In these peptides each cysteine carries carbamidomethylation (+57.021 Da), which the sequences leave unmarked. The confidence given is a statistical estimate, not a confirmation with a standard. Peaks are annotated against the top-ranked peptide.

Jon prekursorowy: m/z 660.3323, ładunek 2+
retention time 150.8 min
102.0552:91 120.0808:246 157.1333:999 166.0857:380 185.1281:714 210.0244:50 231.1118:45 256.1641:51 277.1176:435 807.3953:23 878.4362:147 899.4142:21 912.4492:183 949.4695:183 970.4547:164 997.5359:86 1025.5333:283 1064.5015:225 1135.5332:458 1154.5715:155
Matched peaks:
m/z 102.0552: imm E
m/z 120.0808: imm F
m/z 157.1333: a(2)
m/z 166.0857: y(1)
m/z 185.1281: b(2)
m/z 256.1641: b(3)
m/z 277.1176: y(2)-H2O
m/z 807.3953: y(7)
m/z 878.4362: y(8)
m/z 912.4492: b(10)
m/z 949.4695: y(9)
m/z 997.5359: a(11)
m/z 1025.5333: b(11)
m/z 1064.5015: y(10)
m/z 1135.5332: y(11)
m/z 1154.5715: b(12)
Proposed sequence: ALADAAREGGLEF, 99%
Precursor error: -1.3 ppm; Cleavages seen: 8 of 12; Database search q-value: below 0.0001; Order not fixed by the main ion series: A1-L2, R7-G10

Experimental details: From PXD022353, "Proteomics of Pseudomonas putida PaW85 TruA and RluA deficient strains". Sample from Pseudomonas putida KT2440. Sample conditions: strain: PaW85 (KT2440 isogenic); material: whole cells; genotype: truA deletion; medium: M9 glucose + casamino acids; time: mid-log phase. Peptides were generated by digestion with trypsin. The instrument used was LTQ Orbitrap XL.